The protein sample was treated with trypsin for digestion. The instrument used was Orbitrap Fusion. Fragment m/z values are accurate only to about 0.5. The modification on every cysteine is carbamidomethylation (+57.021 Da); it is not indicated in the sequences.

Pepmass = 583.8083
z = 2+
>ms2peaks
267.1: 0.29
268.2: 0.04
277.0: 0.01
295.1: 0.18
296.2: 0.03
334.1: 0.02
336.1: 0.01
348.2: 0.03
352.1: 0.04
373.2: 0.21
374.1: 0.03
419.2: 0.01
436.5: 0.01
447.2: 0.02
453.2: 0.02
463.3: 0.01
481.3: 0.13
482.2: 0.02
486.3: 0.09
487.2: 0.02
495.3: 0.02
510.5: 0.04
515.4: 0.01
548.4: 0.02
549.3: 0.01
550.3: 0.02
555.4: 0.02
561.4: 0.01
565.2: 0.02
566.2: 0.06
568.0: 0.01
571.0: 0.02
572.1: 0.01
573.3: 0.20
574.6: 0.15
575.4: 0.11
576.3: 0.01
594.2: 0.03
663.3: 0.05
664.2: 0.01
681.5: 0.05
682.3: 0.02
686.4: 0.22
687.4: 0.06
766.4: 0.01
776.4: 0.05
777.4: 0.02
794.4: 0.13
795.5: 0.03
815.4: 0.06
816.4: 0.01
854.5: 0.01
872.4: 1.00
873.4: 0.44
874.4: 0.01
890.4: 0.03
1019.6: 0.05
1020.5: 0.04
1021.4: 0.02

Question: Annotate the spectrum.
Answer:
872.4 → y8
873.4 → y8 iso1
267.1 → a2
686.4 → y6
373.2 → y3
573.3 → y5
295.1 → b2
574.6 → precursor-H2O^2+
794.4 → b7
481.3 → b4
486.3 → y4
815.4 → y7
566.2 → a5
687.4 → y6 iso1
663.3 → b6-H2O
1019.6 → y9
681.5 → b6
776.4 → b7-H2O
1020.5 → b9
510.5 → y9^2+
352.1 → b3
795.5 → b7 iso1
594.2 → b5
374.1 → y3 iso1
777.4 → b7-H2O iso1
487.2 → y4 iso1
1021.4 → b9 iso1
482.2 → b4 iso1
664.2 → b6-H2O iso1
816.4 → y7 iso1

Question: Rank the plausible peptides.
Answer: FFGELSLPEK
Confidence: near certain

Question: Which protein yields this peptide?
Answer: Elongation factor 1-gamma (KP509_09G069500, A0A8T2U3M3), residues 203 to 212.

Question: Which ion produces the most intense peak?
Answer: The signal at m/z 872.4 corresponds to y8, namely the last 8 residues (GELSLPEK), charge 1+.

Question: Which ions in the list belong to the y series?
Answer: y3, y4, y5, y6, y7, y8 and y9.